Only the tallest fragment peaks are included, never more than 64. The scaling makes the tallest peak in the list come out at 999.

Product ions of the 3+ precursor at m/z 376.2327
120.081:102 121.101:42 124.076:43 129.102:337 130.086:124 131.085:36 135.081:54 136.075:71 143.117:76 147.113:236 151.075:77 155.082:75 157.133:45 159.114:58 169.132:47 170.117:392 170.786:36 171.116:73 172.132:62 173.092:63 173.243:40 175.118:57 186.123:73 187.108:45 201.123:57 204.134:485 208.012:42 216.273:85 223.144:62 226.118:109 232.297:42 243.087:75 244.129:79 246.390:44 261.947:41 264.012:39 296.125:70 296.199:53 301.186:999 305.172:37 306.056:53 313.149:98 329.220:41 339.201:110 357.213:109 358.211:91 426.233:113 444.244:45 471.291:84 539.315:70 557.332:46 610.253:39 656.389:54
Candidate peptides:
- DKILSVAVPGK 0.50
- DKLLSVAVPGK 0.50
Measured neutral mass: 1125.676 Da
Fragment ions, assuming the first: 129.102 y1-H2O, 130.086 y1-NH3, 147.113 y1, 155.082 internal PG, 186.123 y2-H2O, 187.108 y2-NH3, 201.123 internal LS, 204.134 y2, 226.118 b2-H2O, 244.129 b2, 301.186 y3, 329.220 a3, 339.201 b3-H2O, 357.213 b3, 471.291 y5, 539.315 b5-H2O, 557.332 b5

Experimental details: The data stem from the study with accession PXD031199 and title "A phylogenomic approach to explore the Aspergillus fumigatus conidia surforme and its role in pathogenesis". Peptides were produced with trypsin as the protease. Mass spectrometer: Q Exactive HF.